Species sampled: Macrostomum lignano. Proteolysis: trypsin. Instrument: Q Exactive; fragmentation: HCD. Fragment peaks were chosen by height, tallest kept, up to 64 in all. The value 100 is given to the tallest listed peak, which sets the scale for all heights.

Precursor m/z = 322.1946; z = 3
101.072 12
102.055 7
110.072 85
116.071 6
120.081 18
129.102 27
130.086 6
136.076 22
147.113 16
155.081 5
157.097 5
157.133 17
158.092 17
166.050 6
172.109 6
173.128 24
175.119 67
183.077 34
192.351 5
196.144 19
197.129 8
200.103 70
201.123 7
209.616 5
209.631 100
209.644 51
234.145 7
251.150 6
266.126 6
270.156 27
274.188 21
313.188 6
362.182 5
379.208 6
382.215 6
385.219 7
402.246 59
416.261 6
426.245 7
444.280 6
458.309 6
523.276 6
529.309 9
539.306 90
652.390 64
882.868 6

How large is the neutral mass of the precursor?
Multiplying (m/z − 1.00728) by 3 gives a neutral mass of 963.562 Da.

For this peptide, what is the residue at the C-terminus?
Arginine, written R.

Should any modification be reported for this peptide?
No modifications to list.

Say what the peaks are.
{"Q immonium": 101.072, "H immonium": 110.072, "a2": 157.133, "y1-NH3": 158.092, "int(AQ-CO)": 172.109, "y1": 175.119, "int(AQ)": 200.103, "int(IH)": 251.150, "int(HQ)": 266.126, "y4++": 270.156, "y2": 274.188, "b3": 313.188, "int(QIH)": 379.208, "y6-NH3++": 382.215, "y3-NH3": 385.219, "y3": 402.246, "y7++": 426.245, "y4": 539.306, "y5": 652.390}

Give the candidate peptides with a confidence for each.
LAQIHQVR 99%

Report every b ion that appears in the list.
b3.

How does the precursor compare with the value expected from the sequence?
The mass error is +0.6 ppm, as the calculated m/z is 322.1944.